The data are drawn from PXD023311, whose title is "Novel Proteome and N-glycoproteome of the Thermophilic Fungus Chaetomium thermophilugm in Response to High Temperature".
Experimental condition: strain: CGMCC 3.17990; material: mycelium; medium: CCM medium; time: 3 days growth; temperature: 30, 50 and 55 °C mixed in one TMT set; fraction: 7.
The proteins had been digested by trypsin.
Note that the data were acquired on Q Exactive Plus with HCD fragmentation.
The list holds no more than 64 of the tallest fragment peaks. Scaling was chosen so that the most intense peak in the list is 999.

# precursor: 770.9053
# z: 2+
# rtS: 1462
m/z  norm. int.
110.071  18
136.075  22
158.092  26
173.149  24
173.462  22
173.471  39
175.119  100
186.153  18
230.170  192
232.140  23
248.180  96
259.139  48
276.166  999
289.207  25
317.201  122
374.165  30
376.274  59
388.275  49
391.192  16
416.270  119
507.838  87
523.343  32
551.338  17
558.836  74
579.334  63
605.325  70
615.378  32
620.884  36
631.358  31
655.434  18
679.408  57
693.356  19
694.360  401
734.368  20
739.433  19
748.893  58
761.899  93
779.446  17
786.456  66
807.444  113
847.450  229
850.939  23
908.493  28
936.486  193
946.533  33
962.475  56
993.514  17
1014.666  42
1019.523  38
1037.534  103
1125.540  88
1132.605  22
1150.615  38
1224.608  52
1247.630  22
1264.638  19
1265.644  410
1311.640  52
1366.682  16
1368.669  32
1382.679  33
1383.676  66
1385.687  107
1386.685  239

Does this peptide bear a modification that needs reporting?
Modified: yes (a TMT 6/10/11-plex tag on the N-terminus).

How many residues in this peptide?
Residues: 11.

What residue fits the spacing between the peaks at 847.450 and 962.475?
Peak-to-peak difference 115.025; matches aspartate (D), residue mass 115.027.

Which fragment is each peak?
y1 (175.119), y2 (276.166), y3 (391.192), y5 (605.325), y6 (734.368), y7 (847.450), y8 (962.475), y9 (1125.540), y10 (1224.608), b1 (317.201), b2 (416.270), b3 (579.334), b4 (694.360), b5 (807.444), b6 (936.486), b7 (1037.534), b8 (1150.615), b9 (1265.644), b10 (1366.682), y1-NH3 (158.092), y2-NH3 (259.139), y3-NH3 (374.165), b7-H2O (1019.523), b8-H2O (1132.605), b9-H2O (1247.630), a1 (289.207), a2 (388.275), a3 (551.338), a5 (779.446), a6 (908.493), parent-H2O 2+ (761.899), immonium Y (136.075), cleaved tag (230.170)

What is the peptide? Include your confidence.
- [TMT6plex]-SVYDLETLDTR (prob. 99%)

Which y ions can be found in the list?
y1, y2, y3, y5, y6, y7, y8, y9 and y10.